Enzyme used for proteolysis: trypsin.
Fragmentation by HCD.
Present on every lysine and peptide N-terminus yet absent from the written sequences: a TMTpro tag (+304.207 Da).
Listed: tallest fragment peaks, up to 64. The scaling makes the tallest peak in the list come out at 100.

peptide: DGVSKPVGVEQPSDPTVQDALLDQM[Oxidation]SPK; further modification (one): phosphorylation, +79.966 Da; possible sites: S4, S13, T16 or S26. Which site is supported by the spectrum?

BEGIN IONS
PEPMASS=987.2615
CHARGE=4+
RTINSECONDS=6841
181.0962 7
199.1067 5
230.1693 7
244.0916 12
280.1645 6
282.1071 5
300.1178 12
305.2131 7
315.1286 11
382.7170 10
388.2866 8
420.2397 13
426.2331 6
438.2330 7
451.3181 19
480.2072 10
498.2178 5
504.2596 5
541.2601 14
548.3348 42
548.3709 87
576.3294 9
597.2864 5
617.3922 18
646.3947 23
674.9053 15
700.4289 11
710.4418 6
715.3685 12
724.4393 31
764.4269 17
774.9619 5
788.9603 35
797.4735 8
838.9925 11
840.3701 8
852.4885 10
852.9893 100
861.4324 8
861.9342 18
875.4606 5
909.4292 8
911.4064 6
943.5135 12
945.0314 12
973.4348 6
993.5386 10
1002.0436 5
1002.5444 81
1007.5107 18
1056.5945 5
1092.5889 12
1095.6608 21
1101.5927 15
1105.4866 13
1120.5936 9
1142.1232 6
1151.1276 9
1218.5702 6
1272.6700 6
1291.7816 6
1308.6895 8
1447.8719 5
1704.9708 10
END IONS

The modification is placed on S26, which gives DGVSKPVGVEQPSDPTVQDALLDQM[Oxidation]S[Phospho]PK. Looking at y(3) at 715.3685, b(16)²⁺ at 1101.5927 and y(6) at 1105.4866, the match is with S26, not with T16. There is a fit between b(14)²⁺ at 1002.5444, b(16)²⁺ at 1101.5927 and y(6) at 1105.4866 and S26, and none between b(14)²⁺ at 1002.5444, b(16)²⁺ at 1101.5927 and y(6) at 1105.4866 and S13. The assignment to S26 agrees with b(10)²⁺ at 788.9603, b(11)²⁺ at 852.9893 and b(14)²⁺ at 1002.5444, while the assignment to S4 does not.

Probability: 0.99
Fragment annotation: int PT-H2O = 181.10, int PT = 199.11, int QD = 244.09, int PSD-H2O = 282.11, int PSD = 300.12, tag ion = 305.21, int QDA = 315.13, y(4)-H3PO4²⁺ = 382.72, b(1) = 420.24, int PTVQ = 426.23, y(1) = 451.32, int PSDPT = 498.22, y(6)-H3PO4²⁺ = 504.26, int PTVQD = 541.26, b(5)²⁺ = 548.33, y(2) = 548.37, b(3) = 576.33, int PSDPTV = 597.29, y(3)-H3PO4 = 617.39, b(7)²⁺ = 646.39, b(8)²⁺ = 674.91, y(3) = 715.37, b(9)²⁺ = 724.44, y(4)-H3PO4 = 764.43, b(10)²⁺ = 788.96, b(11)²⁺ = 852.99, b(13)²⁺ = 945.03, y(5)-NH3 = 973.43, b(14)-H2O²⁺ = 993.54, b(14)²⁺ = 1002.54, y(6)-H3PO4 = 1007.51, b(16)-H2O²⁺ = 1092.59, b(5) = 1095.66, b(16)²⁺ = 1101.59, y(6) = 1105.49, y(7)-H3PO4 = 1120.59, b(17)-H2O²⁺ = 1142.12, b(17)²⁺ = 1151.13, y(7) = 1218.57, b(19)²⁺ = 1272.67, b(7) = 1291.78, b(9) = 1447.87, b(11) = 1704.97